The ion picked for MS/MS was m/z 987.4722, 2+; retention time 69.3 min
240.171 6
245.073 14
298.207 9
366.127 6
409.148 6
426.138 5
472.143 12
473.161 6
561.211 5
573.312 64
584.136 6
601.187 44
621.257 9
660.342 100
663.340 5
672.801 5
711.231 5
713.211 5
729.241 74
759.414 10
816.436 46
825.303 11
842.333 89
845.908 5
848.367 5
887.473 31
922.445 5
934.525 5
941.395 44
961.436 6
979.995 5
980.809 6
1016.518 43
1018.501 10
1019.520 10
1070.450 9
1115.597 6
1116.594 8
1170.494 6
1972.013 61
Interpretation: QMNDEQLVEAGVSPGMIR, probability 90%
Chemical formula: C81H136N24O29S2; Error: -2.4 ppm; Bonds covered: 7 of 17; Precursor neutral mass: 1972.930 Da; Stretches of unproven order: Q1-L7, P14-R18
Explained peaks: 245.073 internal-DE | 472.143 b(4)-NH3 | 573.312 y(5) | 601.187 b(5)-NH3 | 660.342 y(6) | 729.241 b(6)-NH3 | 759.414 y(7) | 816.436 y(8) | 842.333 b(7)-NH3 | 887.473 y(9) | 941.395 b(8)-NH3 | 1016.518 y(10) | 1070.450 b(9)-NH3 | 1115.597 y(11)

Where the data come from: Digestion enzyme: trypsin.